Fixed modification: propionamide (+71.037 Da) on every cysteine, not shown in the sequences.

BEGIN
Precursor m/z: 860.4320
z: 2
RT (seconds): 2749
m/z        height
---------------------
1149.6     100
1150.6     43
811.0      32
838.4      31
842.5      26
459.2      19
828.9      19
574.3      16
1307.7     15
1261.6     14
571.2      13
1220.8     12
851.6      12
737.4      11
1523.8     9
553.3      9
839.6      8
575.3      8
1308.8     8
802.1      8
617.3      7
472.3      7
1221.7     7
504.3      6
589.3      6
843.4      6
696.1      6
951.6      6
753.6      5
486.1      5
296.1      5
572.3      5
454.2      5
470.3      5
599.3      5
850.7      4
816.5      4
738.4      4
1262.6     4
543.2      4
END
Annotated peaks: 459.2: y4, 574.3: y5 +N[Deamidated], 737.4: y6 +Y, 838.4: y7 +T, 951.6: y8 +L, 1149.6: y10 +PT, 1220.8: y11 +A, 1307.7: y12 +S, 1523.8: y14 +SE, 811.0: y15++ +P, 571.2: b6, 1261.6: b12, 753.6: y14-H2O++, 553.3: b6-H2O, 472.3: a5, 543.2: a6, 851.6: precursor-H2O++, 572.3: b6 isotope, 738.4: y6 isotope, 839.6: y7 isotope, 1150.6: y10 isotope, 1221.7: y11 isotope, 1262.6: b12 isotope, 1308.8: y12 isotope
Candidate: VPSESAPTLTYN[Deamidated]NIGR
Probability: 0.98
Mods: deamidation on N12; Formula: C74H118N20O27; Theoretical neutral mass: 1718.8475 Da; Intensity explained: 76%; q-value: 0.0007; Protein: Phosphoribosylformylglycinamidine synthase (purL, Q18CW3); Neutral mass: 1718.849 Da; Order not shown by the fragments: S3-E4, P7-T8, N13-R16

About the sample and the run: The biological source of the sample is Clostridioides difficile 630. Sample details: strain: 630Δerm; material: cells; extract: cytosolic protein fraction; medium: brain heart infusion (BHI) complex medium; time: late exponential phase; internal standard: 15N-labelled cells grown on 15N-CDCM. Digested with trypsin. Instrument: LTQ Orbitrap Velos; fragmentation: CID. Fragment masses are of low resolution, good to about 0.5 m/z.